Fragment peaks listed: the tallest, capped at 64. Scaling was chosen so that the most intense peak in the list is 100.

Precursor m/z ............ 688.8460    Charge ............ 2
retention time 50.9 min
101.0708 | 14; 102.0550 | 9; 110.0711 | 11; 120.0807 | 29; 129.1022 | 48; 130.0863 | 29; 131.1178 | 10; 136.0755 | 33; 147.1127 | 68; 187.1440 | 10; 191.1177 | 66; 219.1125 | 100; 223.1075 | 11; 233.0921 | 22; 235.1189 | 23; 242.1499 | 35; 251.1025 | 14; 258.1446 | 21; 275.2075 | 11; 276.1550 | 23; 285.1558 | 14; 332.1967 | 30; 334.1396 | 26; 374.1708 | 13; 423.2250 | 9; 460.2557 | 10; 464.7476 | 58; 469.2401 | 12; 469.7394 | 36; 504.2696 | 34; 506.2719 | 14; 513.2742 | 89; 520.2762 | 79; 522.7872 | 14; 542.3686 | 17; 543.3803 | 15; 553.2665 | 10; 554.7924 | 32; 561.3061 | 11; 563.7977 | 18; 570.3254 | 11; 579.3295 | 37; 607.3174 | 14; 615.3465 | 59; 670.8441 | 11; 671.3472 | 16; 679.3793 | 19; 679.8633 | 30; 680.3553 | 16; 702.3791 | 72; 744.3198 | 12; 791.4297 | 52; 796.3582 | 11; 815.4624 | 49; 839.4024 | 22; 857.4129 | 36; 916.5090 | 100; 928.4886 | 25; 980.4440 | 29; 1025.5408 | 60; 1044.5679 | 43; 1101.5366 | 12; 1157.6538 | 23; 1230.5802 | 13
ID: YSTPHGTIPFEK
Match probability: 0.99
PTMs: none | Elemental formula: C64H93N15O19 | Calculated mass: 1375.6772 Da | Mass error: +0.2 ppm | Matched intensity: 53% | Bond coverage: 9 of 11 | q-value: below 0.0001 | Neutral mass: 1375.677 Da
Identified fragments: 147.11 [y(1)] | 276.16 [y(2)] | 423.23 [y(3)] | 520.28 [y(4)] | 791.43 [y(7)] | 928.49 [y(8)] | 464.75 [y(8)^2+] | 1025.54 [y(9)] | 513.27 [y(9)^2+] | 563.80 [y(10)^2+] | 607.32 [y(11)^2+] | 251.10 [b(2)] | 857.41 [b(8)] | 1101.54 [b(10)] | 1230.58 [b(11)] | 129.10 [y(1)-H2O] | 130.09 [y(1)-NH3] | 258.14 [y(2)-H2O] | 615.35 [y(5)-H2O] | 504.27 [y(9)-H2O^2+] | 554.79 [y(10)-H2O^2+] | 233.09 [b(2)-H2O] | 334.14 [b(3)-H2O] | 839.40 [b(8)-H2O] | 223.11 [a(2)] | 235.12 [int. PH] | 374.17 [int. PFE] | 506.27 [int. PHGTI] | 102.06 [imm E] | 110.07 [imm H] | 120.08 [imm F] | 136.08 [imm Y]
Another precursor seems to contribute: AFLQTLSPENKK (2+, m/z 688.38): 219.11 [b(2)] | 275.21 [y(2)] | 332.20 [b(3)] | 460.26 [b(4)] | 561.31 [b(5)] | 702.38 [y(6)] | 815.46 [y(7)] | 916.51 [y(8)] | 1044.57 [y(9)] | 1157.65 [y(10)]

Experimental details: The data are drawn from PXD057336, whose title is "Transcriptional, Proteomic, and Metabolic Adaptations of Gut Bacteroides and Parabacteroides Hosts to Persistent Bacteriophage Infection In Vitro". Cleavage enzyme: trypsin. Which instrument and fragmentation? Orbitrap Exploris 480 and HCD.